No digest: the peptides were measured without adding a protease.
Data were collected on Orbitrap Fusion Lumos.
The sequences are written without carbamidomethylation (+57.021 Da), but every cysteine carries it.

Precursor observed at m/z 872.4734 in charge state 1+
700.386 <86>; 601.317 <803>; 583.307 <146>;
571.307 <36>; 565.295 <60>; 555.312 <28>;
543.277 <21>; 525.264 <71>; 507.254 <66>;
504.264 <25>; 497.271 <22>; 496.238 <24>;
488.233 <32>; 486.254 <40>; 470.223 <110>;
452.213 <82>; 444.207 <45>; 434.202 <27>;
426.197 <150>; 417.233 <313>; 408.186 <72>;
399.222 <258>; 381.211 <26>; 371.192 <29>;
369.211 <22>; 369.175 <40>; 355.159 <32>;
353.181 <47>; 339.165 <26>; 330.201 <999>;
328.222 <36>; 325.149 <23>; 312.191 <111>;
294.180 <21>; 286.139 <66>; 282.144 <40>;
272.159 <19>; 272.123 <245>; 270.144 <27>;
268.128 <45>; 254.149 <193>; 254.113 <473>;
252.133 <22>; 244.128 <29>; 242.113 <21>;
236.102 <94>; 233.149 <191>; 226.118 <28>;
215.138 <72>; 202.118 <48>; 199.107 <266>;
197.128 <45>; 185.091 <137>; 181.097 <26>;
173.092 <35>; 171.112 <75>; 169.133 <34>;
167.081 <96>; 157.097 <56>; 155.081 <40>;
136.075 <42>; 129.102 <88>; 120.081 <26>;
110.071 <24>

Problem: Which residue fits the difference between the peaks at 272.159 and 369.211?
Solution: The residue matching the gap of 97.052 is proline (P), residue mass 97.053.

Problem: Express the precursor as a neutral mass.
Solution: With 1.00728 as the proton mass, (m/z − 1.00728) × 1 = 871.466 Da.

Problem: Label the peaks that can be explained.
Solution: 157.097 is internal PS-CO, 167.081 is internal PS-H2O, 169.133 is internal VP-CO, 171.112 is internal PT-CO, 173.092 is b2, 181.097 is internal PT-H2O, 185.091 is internal PS, 197.128 is internal VP, 199.107 is internal PT, 215.138 is y2-H2O, 233.149 is y2, 254.113 is internal PSS-H2O, 268.128 is internal SPT-H2O, 272.123 is internal PSS, 272.159 is b3, 286.139 is internal SPT, 312.191 is y3-H2O, 330.201 is y3, 369.175 is internal PSSP, 369.211 is b4, 371.192 is internal VPSS, 399.222 is y4-H2O, 417.233 is y4, 470.223 is internal PSSPT, 486.254 is y5-H2O, 504.264 is y5, 525.264 is b6-H2O, 543.277 is b6, 583.307 is y6-H2O, 601.317 is y6, 700.386 is y7

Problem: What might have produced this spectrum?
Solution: ATVPSSPTL (0.99)

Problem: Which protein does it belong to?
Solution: RIMS-binding protein 3A (RIMBP3, Q9UFD9, Homo sapiens), residues 793 to 801; number of other genes with the same peptide: 2.

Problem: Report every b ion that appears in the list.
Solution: b2, b3, b4 and b6.

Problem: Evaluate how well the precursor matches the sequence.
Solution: m/z calculated: 872.4724. Resulting error: +1.2 ppm.

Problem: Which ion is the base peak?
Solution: The peak at m/z 330.201 is the ion y3, which here means the last 3 residues (PTL), charge 1+.